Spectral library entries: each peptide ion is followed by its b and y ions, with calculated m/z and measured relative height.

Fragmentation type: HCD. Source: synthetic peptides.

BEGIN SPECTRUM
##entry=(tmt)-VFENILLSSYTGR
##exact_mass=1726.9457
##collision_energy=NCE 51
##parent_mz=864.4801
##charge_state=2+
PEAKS
175.119:41 y1
232.140:14 y2
329.239:74 b1
333.188:7 y3
476.307:32 b2
496.251:4 y4
583.283:5 y5
605.350:60 b3
670.315:4 y6
719.393:100 b4
783.400:4 y7
832.477:22 b5
896.484:2 y8
945.561:5 b6
1123.611:2 y10
END SPECTRUM

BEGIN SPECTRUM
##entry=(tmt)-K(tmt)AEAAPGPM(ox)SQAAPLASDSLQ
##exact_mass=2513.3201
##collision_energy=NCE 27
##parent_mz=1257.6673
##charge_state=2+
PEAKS
549.251:1 y5
587.428:9 b1
620.289:3 y6
658.465:5 b2
707.892:1 b10++
771.921:10 b11++
787.508:11 b3
807.440:24 b12++
830.425:74 y8
842.958:82 b13++
858.545:20 b4
891.485:3 b14++
901.463:19 y9
929.582:100 b5
948.027:33 b15++
972.500:4 y10
983.545:37 b16++
1027.061:10 b17++
1083.656:10 b7
1084.575:39 b18++
1128.091:17 b19++
1184.633:25 b20++
1187.590:2 y12
1327.744:5 b9
1414.776:1 b10
1431.678:2 y14
1542.835:6 b11
1585.753:15 y16
1613.872:8 b12
1684.909:23 b13
END SPECTRUM

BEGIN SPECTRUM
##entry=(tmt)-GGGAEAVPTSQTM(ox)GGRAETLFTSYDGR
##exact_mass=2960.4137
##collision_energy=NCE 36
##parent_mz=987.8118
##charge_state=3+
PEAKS
175.119:9 y1
232.140:100 y2
287.192:6 b1
299.135:1 y5++
344.213:4 b2
347.167:4 y3
401.235:6 b3
472.272:8 b4
510.231:2 y4
597.263:7 y5
601.314:28 b5
672.351:55 b6
698.310:5 y6
708.349:1 y12++
736.860:1 y13++
765.371:8 y14++
771.420:77 b7
845.379:6 y7
851.923:1 b16++
958.463:7 y8
969.520:7 b9
1002.486:4 b19++
1056.552:7 b10
1059.510:14 y9
1096.008:7 y20++
1181.061:3 y22++
1188.553:6 y10
1259.590:10 y11
1285.659:3 b12
1365.648:8 b25++
END SPECTRUM

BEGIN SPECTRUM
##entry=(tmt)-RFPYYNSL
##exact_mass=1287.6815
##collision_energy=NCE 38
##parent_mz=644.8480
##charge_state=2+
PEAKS
132.102:29 y1
219.134:49 y2
333.177:6 y3
386.271:42 b1
397.232:48 b4++
478.763:50 b5++
533.340:12 b2
535.785:100 b6++
579.301:31 b7++
630.393:5 b3
756.356:6 y6
793.456:33 b4
956.519:22 b5
1070.562:19 b6
END SPECTRUM

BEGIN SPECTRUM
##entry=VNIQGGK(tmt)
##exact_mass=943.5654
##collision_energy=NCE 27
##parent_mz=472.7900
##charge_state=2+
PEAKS
214.119:64 b2
309.692:12 y4++
327.203:23 b3
366.234:24 y5++
376.276:5 y1
433.297:14 y2
455.261:7 b4
490.319:100 y3
618.377:55 y4
731.461:11 y5
END SPECTRUM

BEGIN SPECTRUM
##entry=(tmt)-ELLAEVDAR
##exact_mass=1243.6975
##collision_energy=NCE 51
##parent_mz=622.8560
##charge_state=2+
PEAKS
175.119:72 y1
246.156:100 y2
359.213:65 b1
361.183:2 y3
460.251:2 y4
472.297:40 b2
585.381:23 b3
656.418:11 b4
785.461:3 b5
END SPECTRUM

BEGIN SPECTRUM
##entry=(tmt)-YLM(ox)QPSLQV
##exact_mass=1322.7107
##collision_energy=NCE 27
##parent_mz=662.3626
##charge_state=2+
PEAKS
246.145:32 y2
359.229:10 y3
506.318:7 b2
543.314:21 y5
653.353:45 b3
781.412:100 b4
965.496:36 b6
1078.580:58 b7
END SPECTRUM